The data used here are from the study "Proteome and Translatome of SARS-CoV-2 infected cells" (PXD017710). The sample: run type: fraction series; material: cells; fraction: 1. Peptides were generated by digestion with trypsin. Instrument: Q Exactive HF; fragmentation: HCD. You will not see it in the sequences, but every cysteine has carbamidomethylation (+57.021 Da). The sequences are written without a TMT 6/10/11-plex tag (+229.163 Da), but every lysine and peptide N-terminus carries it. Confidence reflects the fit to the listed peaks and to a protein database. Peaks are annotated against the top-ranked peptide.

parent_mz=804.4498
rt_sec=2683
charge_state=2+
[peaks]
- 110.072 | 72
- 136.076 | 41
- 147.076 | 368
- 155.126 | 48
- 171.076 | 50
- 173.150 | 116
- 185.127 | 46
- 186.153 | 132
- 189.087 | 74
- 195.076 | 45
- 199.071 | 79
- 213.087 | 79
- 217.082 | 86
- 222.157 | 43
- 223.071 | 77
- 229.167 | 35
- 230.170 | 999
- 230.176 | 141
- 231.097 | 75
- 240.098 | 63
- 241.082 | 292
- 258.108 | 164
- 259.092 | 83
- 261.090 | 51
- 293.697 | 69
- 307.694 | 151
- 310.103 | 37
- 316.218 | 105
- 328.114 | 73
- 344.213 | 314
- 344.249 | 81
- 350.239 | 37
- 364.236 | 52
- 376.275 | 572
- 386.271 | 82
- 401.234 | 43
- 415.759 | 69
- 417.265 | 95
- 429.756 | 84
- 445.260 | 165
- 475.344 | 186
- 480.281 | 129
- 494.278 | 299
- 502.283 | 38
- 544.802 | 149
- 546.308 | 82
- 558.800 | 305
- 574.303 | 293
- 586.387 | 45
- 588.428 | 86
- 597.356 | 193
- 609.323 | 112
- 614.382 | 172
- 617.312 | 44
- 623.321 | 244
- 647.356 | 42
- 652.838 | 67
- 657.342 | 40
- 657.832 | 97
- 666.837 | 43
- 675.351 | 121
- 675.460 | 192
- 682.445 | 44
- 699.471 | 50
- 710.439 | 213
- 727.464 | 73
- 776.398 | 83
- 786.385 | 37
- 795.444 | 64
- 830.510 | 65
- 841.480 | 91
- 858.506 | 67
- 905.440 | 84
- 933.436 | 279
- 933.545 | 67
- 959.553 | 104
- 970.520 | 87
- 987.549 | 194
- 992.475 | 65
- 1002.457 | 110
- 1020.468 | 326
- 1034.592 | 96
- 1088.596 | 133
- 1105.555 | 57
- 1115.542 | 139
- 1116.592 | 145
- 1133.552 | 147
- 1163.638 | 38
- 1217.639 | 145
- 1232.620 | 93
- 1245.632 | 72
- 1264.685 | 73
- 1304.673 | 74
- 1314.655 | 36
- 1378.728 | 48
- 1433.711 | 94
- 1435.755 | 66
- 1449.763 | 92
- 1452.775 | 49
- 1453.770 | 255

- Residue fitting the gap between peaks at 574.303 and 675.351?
  The peaks are 101.048 apart, matching threonine (T) with residue mass 101.048.

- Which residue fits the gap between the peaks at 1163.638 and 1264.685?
  Difference 101.047, in line with threonine (T) (residue mass 101.048).

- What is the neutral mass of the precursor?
  With 1.00728 as the proton mass, (m/z − 1.00728) × 2 = 1606.885 Da.

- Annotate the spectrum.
  - cleaved tag, 230.17
- y1, 376.28
- b7, 1020.47
- b1, 344.21
- b3, 574.30
- b6, 933.44
- y4, 675.46
- y2, 475.34
- b2, 445.26
- b8, 1133.55
- b8-H2O, 1115.54
- b4, 675.35
- b7-H2O, 1002.46
- a1, 316.22
- y7, 1034.59
- a2, 417.27
- b9, 1232.62
- y3, 588.43
- a6, 905.44
- a3, 546.31
- y9, 1264.69
- y6, 933.55
- a7, 992.48
- precursor-H2O 2+, 795.44
- a8, 1105.56
- a4, 647.36
- b4-H2O, 657.34
- y8, 1163.64
- b5-H2O, 786.39

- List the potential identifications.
  NTETEESLVK
How sure: 99%

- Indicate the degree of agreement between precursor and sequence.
  Expected m/z 804.4483; deviation +1.9 ppm.